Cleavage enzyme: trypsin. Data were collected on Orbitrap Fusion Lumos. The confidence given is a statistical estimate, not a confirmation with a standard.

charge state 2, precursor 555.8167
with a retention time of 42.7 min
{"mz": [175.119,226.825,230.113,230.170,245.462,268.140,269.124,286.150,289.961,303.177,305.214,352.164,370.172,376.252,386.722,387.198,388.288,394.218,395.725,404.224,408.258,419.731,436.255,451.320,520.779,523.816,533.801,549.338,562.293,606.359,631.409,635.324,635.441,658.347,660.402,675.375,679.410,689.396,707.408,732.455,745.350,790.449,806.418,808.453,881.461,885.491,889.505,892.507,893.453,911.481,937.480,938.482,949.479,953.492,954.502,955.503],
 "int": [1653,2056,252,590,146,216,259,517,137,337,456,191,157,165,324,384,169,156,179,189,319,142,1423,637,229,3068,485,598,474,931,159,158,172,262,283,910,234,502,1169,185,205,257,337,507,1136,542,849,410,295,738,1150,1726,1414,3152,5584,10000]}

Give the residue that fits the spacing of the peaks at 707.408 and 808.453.
The spacing comes out at 101.045. That corresponds to threonine (T), residue mass 101.048.

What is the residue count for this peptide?
Its length is 7 residues.

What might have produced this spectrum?
1) [TMTpro]-MLGTTQR (0.99)

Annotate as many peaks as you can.
175.119 y1 | 436.255 b1 | 707.408 b4 | 606.359 b3 | 675.375 y6 | 549.338 b2 | 286.150 y2-NH3 | 808.453 b5 | 689.396 b4-H2O | 562.293 y5 | 305.214 cleaved tag | 387.198 y3-NH3 | 303.177 y2 | 408.258 a1 | 658.347 y6-NH3 | 790.449 b5-H2O | 679.410 a4 | 404.224 y3